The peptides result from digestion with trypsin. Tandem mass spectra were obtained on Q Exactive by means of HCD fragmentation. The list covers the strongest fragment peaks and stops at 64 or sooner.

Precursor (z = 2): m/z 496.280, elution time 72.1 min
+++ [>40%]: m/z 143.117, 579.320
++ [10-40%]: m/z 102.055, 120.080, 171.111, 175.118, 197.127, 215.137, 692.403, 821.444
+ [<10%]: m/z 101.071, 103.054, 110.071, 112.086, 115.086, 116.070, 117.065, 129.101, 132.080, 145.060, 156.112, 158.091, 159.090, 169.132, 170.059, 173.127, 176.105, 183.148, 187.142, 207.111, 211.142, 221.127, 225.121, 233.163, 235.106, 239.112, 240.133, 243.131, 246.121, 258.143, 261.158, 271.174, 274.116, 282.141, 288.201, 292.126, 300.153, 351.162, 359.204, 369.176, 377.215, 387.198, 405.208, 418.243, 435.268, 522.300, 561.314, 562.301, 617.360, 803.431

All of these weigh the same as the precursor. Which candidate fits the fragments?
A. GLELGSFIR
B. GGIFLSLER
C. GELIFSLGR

A
Matching the b and y ions to the spectrum gives 9 for A, 2 for B and 4 for C.

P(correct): 99%
Fragment annotation:
- 143.117: a2
- 579.320: y5
- 171.111: b2
- 120.080: immonium F
- 692.403: y6
- 175.118: y1
- 821.444: y7
- 102.055: immonium E
- 215.137: int. LE-CO
- 274.116: int. GSF-H2O
- 271.174: y2-NH3
- 435.268: y3
- 225.121: int. LE-H2O
- 522.300: y4
- 300.153: b3
- 288.201: y2
- 158.091: y1-NH3
- 803.431: y7-H2O
- 233.163: int. FI-CO
- 207.111: int. SF-CO
- 561.314: y5-H2O
- 418.243: y3-NH3
- 240.133: int. LGS-H2O
- 292.126: int. GSF
- 117.065: int. GS-CO
- 243.131: int. LE
- 112.086: immonium R-NH3
- 258.143: int. LGS
- 235.106: int. SF
- 261.158: int. FI
- 282.141: b3-H2O
- 405.208: int. LGSF
- 145.060: int. GS